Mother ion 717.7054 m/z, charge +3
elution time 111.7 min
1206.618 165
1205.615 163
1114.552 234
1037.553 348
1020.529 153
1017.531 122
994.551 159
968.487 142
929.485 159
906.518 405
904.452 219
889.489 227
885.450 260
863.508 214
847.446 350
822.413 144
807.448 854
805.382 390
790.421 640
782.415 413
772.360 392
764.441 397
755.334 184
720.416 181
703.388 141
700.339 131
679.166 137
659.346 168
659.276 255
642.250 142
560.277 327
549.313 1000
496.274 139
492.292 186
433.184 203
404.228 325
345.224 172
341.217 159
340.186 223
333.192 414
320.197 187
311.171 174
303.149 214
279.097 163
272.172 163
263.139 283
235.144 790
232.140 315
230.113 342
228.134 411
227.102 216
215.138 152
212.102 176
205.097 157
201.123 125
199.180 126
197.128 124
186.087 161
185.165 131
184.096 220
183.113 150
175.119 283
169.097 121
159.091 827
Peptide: FGGGNPELLTQMVSK(carb)GFLGR (confidence 90%)
Mods: carbamylation on K15
Elemental formula: C95H151N27O28S
Precursor error: +0.1 ppm
Backbone bonds with an ion: 14 of 19
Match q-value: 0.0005
Protein match: Trifunctional enzyme subunit alpha, mitochondrial (HADHA, P40939)
Location: 611-630
Organism: Homo sapiens
Neutral mass: 2150.094 Da
Order taken from the database: F1-G2, G3-N5, P6-E7, T10-Q11
Peak identities: 549.313 [y5] | 807.448 [y7] | 790.421 [y7-NH3] | 906.518 [y8] | 772.360 [b8] | 1037.553 [y9] | 230.113 [int. TQ] | 404.228 [y7 2+] | 232.140 [y2] | 175.119 [y1] | 885.450 [b9] | 659.276 [b7] | 1114.552 [b11] | 889.489 [y8-NH3] | 340.186 [int. PEL] | 227.102 [int. PE] | 433.184 [b5] | 492.292 [y4] | 755.334 [b8-NH3] | 720.416 [y6] | 212.102 [int. NP] | 345.224 [y3] | 205.097 [b2] | 1020.529 [y9-NH3] | 215.138 [int. LT] | 968.487 [b10-H2O] | 642.250 [b7-NH3] | 703.388 [y6-NH3] | 197.128 [int. LT-H2O]

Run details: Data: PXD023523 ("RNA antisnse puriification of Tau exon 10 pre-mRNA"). The sample analysed here came from Homo sapiens. Sample conditions: strain: SH-SY5Y; material: cells; genotype: stably expressing Tau minigene; treatment: GAPDH mRNA probe pull-down (control); extract: RNA antisense purification after UV crosslinking. The peptides come from proteins digested with trypsin. Fragmentation: HCD; instrument: Q Exactive HF.